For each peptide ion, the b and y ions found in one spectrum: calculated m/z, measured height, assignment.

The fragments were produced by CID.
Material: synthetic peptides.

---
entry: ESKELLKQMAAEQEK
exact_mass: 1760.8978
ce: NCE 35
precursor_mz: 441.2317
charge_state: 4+
mass_to_charge: [147.113, 173.092, 202.611, 217.082, 267.132, 276.155, 294.155, 302.650, 338.169, 345.177, 350.697, 363.199, 386.878, 403.689, 404.214, 410.557, 414.745, 430.236, 453.571, 467.719, 473.250, 474.219, 478.774, 496.257, 515.948, 531.766, 533.257, 539.271, 544.294, 579.813, 587.304, 588.308, 604.294, 615.332, 675.331, 679.853, 700.388, 709.371, 828.483, 956.541, 1062.525]
height: [1.1, 0.7, 1.2, 0.3, 3.7, 1.4, 1.1, 25.0, 8.7, 0.2, 1.4, 4.6, 52.4, 0.5, 29.1, 16.6, 2.2, 1.5, 3.0, 0.4, 0.3, 1.2, 6.7, 1.0, 2.4, 6.8, 39.1, 2.3, 34.1, 26.8, 2.8, 3.6, 100.0, 7.9, 10.2, 0.7, 0.7, 0.1, 0.4, 0.4, 0.1]
assignment: ["y1+", "b3++", "y3++", "b2+", "y4++", "y2+", "b5++", "y5++", "y6++", "b3+", "b6++", "b9+++", "b10+++", "y7++", "y3+", "b11+++", "b7++", "y11+++", "b12+++", "y8++", "y12+++", "b4+", "b8++", "b13+++", "y13+++", "y9++", "y4+", "b14+++", "b9++", "b10++", "b5+", "y10++", "y5+", "b11++", "y6+", "b12++", "b6+", "y12++", "b7+", "b8+", "y9+"]

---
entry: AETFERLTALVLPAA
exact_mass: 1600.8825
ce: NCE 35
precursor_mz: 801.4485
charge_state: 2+
mass_to_charge: [258.145, 302.135, 371.229, 424.219, 449.203, 470.297, 510.261, 566.803, 578.246, 583.381, 616.338, 650.885, 654.419, 672.880, 701.409, 721.406, 734.347, 755.466, 756.925, 765.930, 847.431, 868.550, 948.479, 1019.516, 1024.651, 1132.600, 1153.694, 1231.668, 1344.752, 1401.810, 1441.805]
height: [20.3, 0.2, 51.5, 0.5, 0.2, 4.6, 1.0, 5.5, 0.8, 6.2, 9.9, 4.0, 8.6, 20.0, 2.9, 18.2, 5.4, 5.7, 37.2, 5.8, 1.6, 1.9, 6.1, 12.7, 1.1, 18.2, 0.3, 100.0, 58.8, 0.1, 0.2]
assignment: ["y3+", "b3+", "y4+", "b7++", "b4+", "y5+", "b9++", "b10++", "b5+", "y6+", "b11++", "y12++", "y7+", "b12++", "y13++", "b13++", "b6+", "y8+", "b14++", "y14++", "b7+", "y9+", "b8+", "b9+", "y10+", "b10+", "y11+", "b11+", "b12+", "y13+", "b13+"]

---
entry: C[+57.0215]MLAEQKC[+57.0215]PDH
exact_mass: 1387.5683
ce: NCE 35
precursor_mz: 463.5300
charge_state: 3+
mass_to_charge: [136.055, 156.077, 184.582, 264.597, 271.104, 292.078, 328.645, 368.156, 392.674, 405.162, 431.202, 476.200, 492.714, 511.217, 528.187, 549.256, 605.242, 614.776, 617.257, 656.282, 733.301, 784.341, 861.396, 913.383, 984.420, 1021.426, 1097.504, 1118.479]
height: [0.1, 10.1, 0.2, 19.4, 1.6, 15.0, 5.8, 11.9, 21.3, 14.5, 2.6, 3.5, 35.1, 6.2, 16.4, 100.0, 9.6, 19.9, 10.8, 7.3, 2.5, 2.3, 1.7, 1.0, 0.4, 1.2, 0.1, 0.1]
assignment: ["y2++", "y1+", "y3++", "y4++", "y2+", "b2+", "y5++", "y3+", "y6++", "b3+", "b7++", "b4+", "y8++", "b8++", "y4+", "y9++", "b5+", "y10++", "b10++", "y5+", "b6+", "y6+", "b7+", "y7+", "y8+", "b8+", "y9+", "b9+"]

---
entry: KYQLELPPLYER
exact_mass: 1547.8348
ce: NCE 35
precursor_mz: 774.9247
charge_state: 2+
mass_to_charge: [292.166, 304.162, 387.711, 388.221, 420.224, 444.253, 467.225, 485.274, 533.308, 541.816, 565.316, 580.309, 623.348, 629.346, 662.351, 677.362, 687.869, 710.877, 774.414, 775.435, 872.488, 887.499, 969.540, 1016.541, 1082.625, 1129.625, 1245.688, 1257.684, 1374.730, 1420.747]
height: [24.2, 3.9, 4.2, 5.8, 10.3, 1.9, 18.2, 3.1, 23.6, 0.9, 0.8, 11.4, 1.0, 7.6, 44.0, 29.9, 1.3, 6.9, 0.1, 0.3, 5.9, 100.0, 1.8, 67.6, 7.0, 53.2, 5.2, 25.9, 9.9, 21.8]
assignment: ["b2+", "y2+", "y6++", "b6++", "b3+", "y7++", "y3+", "b8++", "b4+", "b9++", "y9++", "y4+", "b10++", "y10++", "b5+", "y5+", "b11++", "y11++", "y6+", "b6+", "b7+", "y7+", "b8+", "y8+", "b9+", "y9+", "b10+", "y10+", "b11+", "y11+"]